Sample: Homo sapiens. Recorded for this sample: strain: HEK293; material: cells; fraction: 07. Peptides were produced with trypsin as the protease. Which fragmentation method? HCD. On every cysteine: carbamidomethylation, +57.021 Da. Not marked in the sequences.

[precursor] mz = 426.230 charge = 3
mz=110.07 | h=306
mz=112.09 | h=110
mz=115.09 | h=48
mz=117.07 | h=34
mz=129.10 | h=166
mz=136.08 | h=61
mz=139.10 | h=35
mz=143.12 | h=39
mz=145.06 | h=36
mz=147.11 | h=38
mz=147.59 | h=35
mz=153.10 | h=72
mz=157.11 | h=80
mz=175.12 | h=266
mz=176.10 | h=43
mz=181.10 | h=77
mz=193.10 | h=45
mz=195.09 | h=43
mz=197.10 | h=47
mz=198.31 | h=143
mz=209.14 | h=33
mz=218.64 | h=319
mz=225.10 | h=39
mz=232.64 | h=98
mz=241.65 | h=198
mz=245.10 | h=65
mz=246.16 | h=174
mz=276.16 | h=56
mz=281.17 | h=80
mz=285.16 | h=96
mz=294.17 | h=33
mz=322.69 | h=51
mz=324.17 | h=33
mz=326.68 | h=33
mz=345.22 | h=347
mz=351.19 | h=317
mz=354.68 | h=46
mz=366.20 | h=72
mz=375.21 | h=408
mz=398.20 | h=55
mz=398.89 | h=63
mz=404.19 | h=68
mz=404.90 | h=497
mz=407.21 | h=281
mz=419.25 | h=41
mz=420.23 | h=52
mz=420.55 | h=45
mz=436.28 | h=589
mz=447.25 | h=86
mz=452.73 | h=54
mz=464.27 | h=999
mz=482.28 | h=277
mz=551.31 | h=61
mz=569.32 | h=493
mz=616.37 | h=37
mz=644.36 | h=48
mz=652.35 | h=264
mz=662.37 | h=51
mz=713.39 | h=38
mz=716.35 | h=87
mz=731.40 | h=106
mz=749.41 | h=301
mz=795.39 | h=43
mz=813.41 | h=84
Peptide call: RHGIPM(+15.99)SHVAR (0.99)
Modified residues: oxidation on M6
Molecular formula: C53H89N21O14S
Theoretical neutral mass: 1275.6619 Da
Intensity explained: 82%
Bond coverage: 9 of 10
Source protein: Low molecular weight phosphotyrosine protein phosphatase (ACP1, P24666)
Protein positions: 66-76
Neutral mass: 1275.668 Da
Interpreted peaks: 110.07 H immonium | 112.09 R-NH3 immonium | 147.59 b2++ | 157.11 y1-H2O+ | 175.12 y1+ | 176.10 b3++ | 195.09 internal HG | 197.10 internal SH-CO | 225.10 internal SH | 232.64 b4++ | 241.65 y4++ | 245.10 internal PM(+15.99) | 246.16 y2+ | 276.16 b2-H2O+ | 281.17 b5++ | 285.16 y5++ | 294.17 b2+ | 324.17 internal SHV | 345.22 y3+ | 351.19 b3+ | 354.68 b6++ | 375.21 y7-CH4SO++ | 398.20 b7++ | 404.90 precursor-CH4SO+++ | 407.21 y7++ | 420.23 precursor-H2O+++ | 420.55 precursor-NH3+++ | 436.28 a4+ | 447.25 b4-NH3+ | 464.27 b4+ | 482.28 y4+ | 551.31 y5-H2O+ | 569.32 y5+ | 644.36 b6-CH4SO+ | 652.35 y6-CH4SO+ | 716.35 y6+ | 731.40 b7-CH4SO+ | 749.41 y7-CH4SO+ | 795.39 b7+ | 813.41 y7+